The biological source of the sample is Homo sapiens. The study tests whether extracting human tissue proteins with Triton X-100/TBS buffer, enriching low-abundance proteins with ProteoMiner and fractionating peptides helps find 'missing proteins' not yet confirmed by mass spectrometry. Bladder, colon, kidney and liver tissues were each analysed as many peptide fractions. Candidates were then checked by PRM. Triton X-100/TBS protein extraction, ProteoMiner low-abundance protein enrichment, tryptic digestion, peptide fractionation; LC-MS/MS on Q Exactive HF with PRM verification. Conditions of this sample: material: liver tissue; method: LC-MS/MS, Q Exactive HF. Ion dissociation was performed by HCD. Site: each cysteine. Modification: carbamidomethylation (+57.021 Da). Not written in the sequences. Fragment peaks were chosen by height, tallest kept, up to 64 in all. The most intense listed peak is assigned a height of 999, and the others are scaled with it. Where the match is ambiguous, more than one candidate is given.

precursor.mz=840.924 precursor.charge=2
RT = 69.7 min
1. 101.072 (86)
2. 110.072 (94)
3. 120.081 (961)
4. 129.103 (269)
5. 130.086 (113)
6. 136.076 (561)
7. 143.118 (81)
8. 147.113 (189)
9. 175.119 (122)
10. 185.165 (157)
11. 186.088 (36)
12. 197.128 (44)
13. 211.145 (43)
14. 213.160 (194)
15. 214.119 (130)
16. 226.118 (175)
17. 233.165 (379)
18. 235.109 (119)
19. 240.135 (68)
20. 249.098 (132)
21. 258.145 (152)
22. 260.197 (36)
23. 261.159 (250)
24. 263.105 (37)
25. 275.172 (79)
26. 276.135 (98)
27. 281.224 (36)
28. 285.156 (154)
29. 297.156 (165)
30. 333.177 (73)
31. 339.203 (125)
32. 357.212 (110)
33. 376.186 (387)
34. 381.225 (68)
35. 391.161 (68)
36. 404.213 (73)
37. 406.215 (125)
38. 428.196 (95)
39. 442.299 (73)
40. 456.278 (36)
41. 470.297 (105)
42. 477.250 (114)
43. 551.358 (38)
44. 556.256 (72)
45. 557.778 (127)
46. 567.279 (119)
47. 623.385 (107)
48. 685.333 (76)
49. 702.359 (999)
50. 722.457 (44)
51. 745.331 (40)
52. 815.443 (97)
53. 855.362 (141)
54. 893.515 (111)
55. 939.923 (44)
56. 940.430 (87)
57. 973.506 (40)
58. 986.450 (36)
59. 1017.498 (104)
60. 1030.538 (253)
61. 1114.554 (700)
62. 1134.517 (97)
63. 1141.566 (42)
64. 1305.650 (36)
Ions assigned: 702.359 -> y6; 120.081 -> imm. F; 376.186 -> b3; 233.165 -> a2; 129.103 -> y1-H2O; 1030.538 -> y10; 261.159 -> b2; 147.113 -> y1; 226.118 -> internal PQ; 297.156 -> internal PQA; 258.145 -> y2-NH3; 339.203 -> internal IPQ; 406.215 -> y3; 477.250 -> y4; 130.086 -> y1-NH3; 276.135 -> internal FQ; 815.443 -> y7; 428.196 -> internal PQAM; 101.072 -> imm. Q; 275.172 -> y2; 685.333 -> y6-NH3; 556.256 -> internal PQAMQ; 391.161 -> internal DFQ; 211.145 -> internal IP; 1141.566 -> y11-NH3; 973.506 -> y9; 186.088 -> internal QG; 1305.650 -> y12
Proposed peptide: FLDFQGSAIPQAMQK
How sure: 99%
Lower-ranked matches: none close
Modified residues: none
Molecular formula: C76H117N19O22S
Backbone bonds with an ion: 10 of 14
Source protein: Prostaglandin reductase 3 (PTGR3, Q8N4Q0)
Precursor neutral mass: 1679.833 Da